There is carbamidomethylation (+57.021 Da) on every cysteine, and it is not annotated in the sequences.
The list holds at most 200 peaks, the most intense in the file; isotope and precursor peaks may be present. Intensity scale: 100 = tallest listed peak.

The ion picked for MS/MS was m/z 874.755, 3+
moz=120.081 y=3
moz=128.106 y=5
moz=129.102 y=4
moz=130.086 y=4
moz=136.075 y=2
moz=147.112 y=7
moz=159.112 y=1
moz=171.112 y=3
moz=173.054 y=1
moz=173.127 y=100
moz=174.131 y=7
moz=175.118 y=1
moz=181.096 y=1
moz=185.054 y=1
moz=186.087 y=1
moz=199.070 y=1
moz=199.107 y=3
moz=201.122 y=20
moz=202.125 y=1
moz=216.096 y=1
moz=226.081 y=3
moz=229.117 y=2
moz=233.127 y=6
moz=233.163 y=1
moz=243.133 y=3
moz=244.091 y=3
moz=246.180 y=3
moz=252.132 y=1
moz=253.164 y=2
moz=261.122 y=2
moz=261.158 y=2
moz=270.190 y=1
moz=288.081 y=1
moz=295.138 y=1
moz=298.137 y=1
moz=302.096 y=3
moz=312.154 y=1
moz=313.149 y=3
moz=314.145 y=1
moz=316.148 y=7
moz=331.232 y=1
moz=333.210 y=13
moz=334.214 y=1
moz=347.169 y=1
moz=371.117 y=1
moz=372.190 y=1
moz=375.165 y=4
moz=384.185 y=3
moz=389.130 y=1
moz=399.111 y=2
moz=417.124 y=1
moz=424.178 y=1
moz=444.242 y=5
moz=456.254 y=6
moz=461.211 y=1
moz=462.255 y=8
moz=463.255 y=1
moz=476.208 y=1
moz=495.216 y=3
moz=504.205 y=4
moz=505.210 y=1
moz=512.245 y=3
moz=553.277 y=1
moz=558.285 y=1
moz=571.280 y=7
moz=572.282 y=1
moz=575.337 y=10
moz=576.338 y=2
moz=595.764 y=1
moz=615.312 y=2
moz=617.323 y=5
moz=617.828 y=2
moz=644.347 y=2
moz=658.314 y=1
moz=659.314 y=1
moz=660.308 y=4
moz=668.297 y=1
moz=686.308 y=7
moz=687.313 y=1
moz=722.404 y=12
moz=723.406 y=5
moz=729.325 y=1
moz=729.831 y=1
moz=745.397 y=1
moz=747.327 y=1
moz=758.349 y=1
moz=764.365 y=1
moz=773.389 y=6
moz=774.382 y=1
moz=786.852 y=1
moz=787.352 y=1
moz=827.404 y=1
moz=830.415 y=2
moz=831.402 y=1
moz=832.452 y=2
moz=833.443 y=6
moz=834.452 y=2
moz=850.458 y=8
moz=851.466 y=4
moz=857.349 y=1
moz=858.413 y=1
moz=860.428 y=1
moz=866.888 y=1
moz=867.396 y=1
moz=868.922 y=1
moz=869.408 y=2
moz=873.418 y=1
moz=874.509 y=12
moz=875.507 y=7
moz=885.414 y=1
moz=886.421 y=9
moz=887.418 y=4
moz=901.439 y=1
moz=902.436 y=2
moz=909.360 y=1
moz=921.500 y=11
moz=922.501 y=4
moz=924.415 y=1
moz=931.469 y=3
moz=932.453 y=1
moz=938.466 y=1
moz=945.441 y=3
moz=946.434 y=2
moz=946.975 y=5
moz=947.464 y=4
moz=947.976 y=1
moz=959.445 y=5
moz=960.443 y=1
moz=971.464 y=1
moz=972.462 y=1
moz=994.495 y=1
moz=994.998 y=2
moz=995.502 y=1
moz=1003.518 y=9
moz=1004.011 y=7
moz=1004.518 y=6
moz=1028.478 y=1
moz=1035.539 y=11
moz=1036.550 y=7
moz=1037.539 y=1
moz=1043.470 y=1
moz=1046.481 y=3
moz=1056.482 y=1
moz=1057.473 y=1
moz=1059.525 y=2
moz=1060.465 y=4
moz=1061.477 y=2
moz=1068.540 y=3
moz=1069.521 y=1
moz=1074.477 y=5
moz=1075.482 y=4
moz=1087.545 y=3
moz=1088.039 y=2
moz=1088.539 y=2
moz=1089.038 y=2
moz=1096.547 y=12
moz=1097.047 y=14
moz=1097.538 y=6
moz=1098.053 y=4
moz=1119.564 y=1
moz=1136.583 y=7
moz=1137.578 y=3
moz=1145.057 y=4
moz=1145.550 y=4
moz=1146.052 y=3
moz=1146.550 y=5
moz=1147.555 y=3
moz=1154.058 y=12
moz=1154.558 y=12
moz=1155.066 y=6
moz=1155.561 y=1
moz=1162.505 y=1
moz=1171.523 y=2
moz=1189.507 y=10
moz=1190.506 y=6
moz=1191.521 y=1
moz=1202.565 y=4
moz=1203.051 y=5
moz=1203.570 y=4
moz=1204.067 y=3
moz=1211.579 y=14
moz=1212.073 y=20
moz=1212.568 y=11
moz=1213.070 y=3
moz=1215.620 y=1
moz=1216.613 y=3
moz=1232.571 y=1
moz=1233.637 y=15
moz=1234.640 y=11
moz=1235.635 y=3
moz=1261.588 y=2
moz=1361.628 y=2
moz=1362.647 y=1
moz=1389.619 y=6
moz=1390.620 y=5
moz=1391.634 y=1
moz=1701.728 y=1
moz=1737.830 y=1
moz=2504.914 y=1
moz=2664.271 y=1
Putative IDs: {"SLDDGELRPYNEPTNAQFLESVK": "99%"}
Modified residues: none
Cleavages seen: 17 of 22
From protein: UBX domain-containing protein 2B (UBXN2B, Q14CS0)
Protein positions: 154-176
Protein's organism: Homo sapiens
Residues the ladder does not order: S1-L2, G5-E6, P9-E12
Fragment matches: 120.081 = Imm-F, 129.102 = y1-H2O, 130.086 = y1-NH3, 136.075 = Imm-Y, 147.112 = y1, 171.112 = internal PT-CO, 173.054 = internal DG, 173.127 = a2, 174.131 = a2 isotope, 181.096 = internal PT-H2O, 186.087 = internal NA, 199.107 = internal PT, 201.122 = b2, 202.125 = b2 isotope, 216.096 = internal TN, 226.081 = internal NE-H2O, 229.117 = internal LD, 233.127 = internal PY-CO, 233.163 = internal FL-CO, 243.133 = internal EL, 244.091 = internal NE, 246.180 = y2, 261.122 = internal PY, 261.158 = internal FL, 270.190 = internal LR, 288.081 = internal DDG, 295.138 = internal PTN-H2O, 298.137 = b3-H2O, 302.096 = internal DGE, 313.149 = internal PTN, 314.145 = internal NAQ, 316.148 = b3, 333.210 = y3, 334.214 = y3 isotope, 347.169 = internal AQF, 375.165 = internal PYN, 384.185 = internal PTNA, 417.124 = internal DDGE, 444.242 = y4-H2O, 456.254 = internal GELR, 461.211 = internal NAQF, 462.255 = y4, 463.255 = y4 isotope, 504.205 = internal PYNE, 505.210 = internal PYNE isotope, 512.245 = internal PTNAQ, 575.337 = y5, 576.338 = y5 isotope, 617.323 = y11 2+, 617.828 = y11 2+ isotope, 659.314 = internal PTNAQF, 686.308 = b12-H2O 2+, 722.404 = y6, 723.406 = y6 isotope, 832.452 = y7-H2O, 833.443 = y7-NH3, 834.452 = y7-NH3 isotope, 850.458 = y7, 851.466 = y7 isotope, 868.922 = y15 2+, 886.421 = b8, 887.418 = b8 isotope, 921.500 = y8, 922.501 = y8 isotope, 938.466 = y16-NH3 2+, 946.975 = y16 2+, 994.998 = y17-NH3 2+, 995.502 = y17-NH3 2+ isotope, 1003.518 = y17 2+, 1004.011 = y17 2+ isotope, 1004.518 = y17 2+ 2nd isotope, 1035.539 = y9, 1036.550 = y9 isotope, 1059.525 = y18-NH3 2+, 1087.545 = y19-H2O 2+, 1088.039 = y19-H2O 2+ isotope, 1088.539 = y19-H2O 2+ 2nd isotope, 1089.038 = y19-H2O 2+ 3rd isotope, 1096.547 = y19 2+, 1097.047 = y19 2+ isotope, 1119.564 = y10-NH3, 1136.583 = y10, 1137.578 = y10 isotope, 1145.057 = y20-H2O 2+, 1145.550 = y20-H2O 2+ isotope, 1146.052 = y20-H2O 2+ 2nd isotope, 1146.550 = y20-H2O 2+ 3rd isotope, 1154.058 = y20 2+, 1154.558 = y20 2+ isotope, 1155.066 = y20 2+ 2nd isotope, 1155.561 = y20 2+ 3rd isotope, 1202.565 = y21-H2O 2+, 1203.051 = y21-NH3 2+, 1211.579 = y21 2+, 1212.073 = y21 2+ isotope, 1212.568 = y21 2+ 2nd isotope, 1213.070 = y21 2+ 3rd isotope, 1215.620 = y11-H2O, 1216.613 = y11-NH3, 1233.637 = y11, 1234.640 = y11 isotope, 1235.635 = y11 2nd isotope, 1361.628 = a12, 1389.619 = b12, 1390.620 = b12 isotope, 1391.634 = b12 2nd isotope

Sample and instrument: Sample origin: Homo sapiens. MS/MS fragmentation: HCD.